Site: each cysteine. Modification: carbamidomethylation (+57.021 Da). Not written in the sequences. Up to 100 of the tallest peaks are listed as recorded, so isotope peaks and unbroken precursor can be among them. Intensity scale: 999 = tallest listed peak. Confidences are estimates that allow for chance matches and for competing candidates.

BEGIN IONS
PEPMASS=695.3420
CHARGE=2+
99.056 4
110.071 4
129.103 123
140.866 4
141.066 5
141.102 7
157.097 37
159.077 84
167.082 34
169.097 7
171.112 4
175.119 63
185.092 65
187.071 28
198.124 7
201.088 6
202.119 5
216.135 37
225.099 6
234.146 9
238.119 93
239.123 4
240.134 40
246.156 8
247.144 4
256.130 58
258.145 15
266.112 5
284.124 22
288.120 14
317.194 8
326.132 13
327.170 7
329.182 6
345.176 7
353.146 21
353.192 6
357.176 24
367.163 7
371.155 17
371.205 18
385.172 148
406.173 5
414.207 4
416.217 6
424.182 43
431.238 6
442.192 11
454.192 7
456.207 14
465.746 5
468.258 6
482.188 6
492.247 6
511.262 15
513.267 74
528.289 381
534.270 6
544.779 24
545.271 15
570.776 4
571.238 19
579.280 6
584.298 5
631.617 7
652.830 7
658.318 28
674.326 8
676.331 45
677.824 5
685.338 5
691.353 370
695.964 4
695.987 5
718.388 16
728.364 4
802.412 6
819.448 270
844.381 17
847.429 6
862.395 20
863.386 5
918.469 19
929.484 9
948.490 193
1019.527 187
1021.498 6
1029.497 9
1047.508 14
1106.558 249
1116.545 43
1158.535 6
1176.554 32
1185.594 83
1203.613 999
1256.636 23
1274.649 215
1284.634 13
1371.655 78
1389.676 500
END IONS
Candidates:
#1 DAPSAEKYPNAAR	99%
Mods: none
Chemical formula: C59H92N18O21
Precursor error: +0.7 ppm
Share of listed intensity explained: 85%
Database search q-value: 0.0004
Source protein: Elongation factor 1-beta (SMACR_07431, A0A8S8ZQ80)
Residues: 43-55
Organism: Sordaria macrospora
Annotation: int(AP-CO) = 141.102, int(PS-CO) = 157.097, a2+ = 159.077, int(PS-H2O) = 167.082, int(AP) = 169.097, y1+ = 175.119, int(PS) = 185.092, b2+ = 187.071, int(AE) = 201.088, int(EK-H2O) = 240.134, y2+ = 246.156, a3+ = 256.130, int(EK) = 258.145, b3-H2O+ = 266.112, b3+ = 284.124, int(SAE) = 288.120, y3+ = 317.194, int(AEK) = 329.182, b4-H2O+ = 353.146, b4+ = 371.155, int(PSAE) = 385.172, y4-NH3+ = 414.207, int(SAEK) = 416.217, b5-H2O+ = 424.182, y4+ = 431.238, b5+ = 442.192, y8-H2O++ = 465.746, int(AEKY) = 492.247, y5-NH3+ = 511.262, int(PSAEK) = 513.267, y5+ = 528.289, y10-H2O++ = 544.779, y10-NH3++ = 545.271, b6+ = 571.238, y6-NH3+ = 674.326, int(PSAEKY) = 676.331, y6+ = 691.353, y7+ = 819.448, b8-H2O+ = 844.381, b8+ = 862.395, y8+ = 948.490, y9+ = 1019.527, y10+ = 1106.558, y11-H2O+ = 1185.594, y11+ = 1203.613, y12-H2O+ = 1256.636, y12+ = 1274.649, precursor+ = 1389.676

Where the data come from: Sample organism: Sordaria macrospora. Sample conditions: material: mycelium; medium: Sordaria Westergaard's medium with 50 nM biotin and 40 mg/L arginine; time: 4 days growth; treatment: biotin boost 10 µM, 30 min; extract: biotin affinity purification (Strep-Tactin). The peptides come from proteins digested with trypsin. The measurements were made on Q Exactive HF. Fragments with a clear isotope pattern were recalculated as singly charged ions.